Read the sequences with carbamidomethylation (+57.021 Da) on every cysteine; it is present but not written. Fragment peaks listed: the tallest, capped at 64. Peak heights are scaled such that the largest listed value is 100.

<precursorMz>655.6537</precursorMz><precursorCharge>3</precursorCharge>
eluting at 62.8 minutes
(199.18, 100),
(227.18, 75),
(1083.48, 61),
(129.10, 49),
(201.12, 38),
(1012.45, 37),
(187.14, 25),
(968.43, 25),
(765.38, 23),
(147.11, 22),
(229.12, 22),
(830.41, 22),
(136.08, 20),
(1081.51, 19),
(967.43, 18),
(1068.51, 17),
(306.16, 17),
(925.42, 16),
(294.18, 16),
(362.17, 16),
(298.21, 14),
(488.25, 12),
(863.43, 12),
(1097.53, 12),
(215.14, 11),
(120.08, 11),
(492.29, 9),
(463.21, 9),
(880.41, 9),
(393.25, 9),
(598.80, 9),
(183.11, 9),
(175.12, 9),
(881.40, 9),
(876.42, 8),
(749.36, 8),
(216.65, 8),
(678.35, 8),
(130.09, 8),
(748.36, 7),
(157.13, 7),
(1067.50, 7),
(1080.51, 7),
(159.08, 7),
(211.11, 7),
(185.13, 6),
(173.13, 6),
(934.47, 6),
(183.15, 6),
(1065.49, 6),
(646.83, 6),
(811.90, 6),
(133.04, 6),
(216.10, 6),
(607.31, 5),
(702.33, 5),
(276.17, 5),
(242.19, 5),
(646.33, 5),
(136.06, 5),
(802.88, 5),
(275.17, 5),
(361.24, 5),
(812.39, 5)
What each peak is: 136.08 [Imm-Y], 175.12 [y1], 306.16 [y2], 802.88 [y13-H2O++], 811.90 [y13++], 830.41 [b14++], 876.42 [y14++]
Interpretation: GREPTRVAELYEEEMR
Reliability: 90%
Mods: none; Elemental formula: C82H133N25O29S; Error: -1.5 ppm; Matched intensity: 9%; Bonds covered: 4 of 15; Observed mass: 1963.939 Da; Residues whose order the peaks leave open: G1-R2, P4-E14
Looks chimeric with: LLASCSADMTIK/2 at m/z 655.33, with 147.11 [y1], 227.18 [b2], 298.21 [b3], 361.24 [y3], 492.29 [y4], 607.31 [y5], 678.35 [y6], 765.38 [y7], 925.42 [y8], 1012.45 [y9], 1083.48 [y10]

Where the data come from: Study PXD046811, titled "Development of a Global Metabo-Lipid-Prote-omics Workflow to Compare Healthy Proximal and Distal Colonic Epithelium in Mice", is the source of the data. This sample is of Mus musculus origin. Experimental condition: genotype: wild type; health: healthy. The proteins underwent trypsin digestion. Spectra were recorded on Q Exactive HF-X using HCD fragmentation.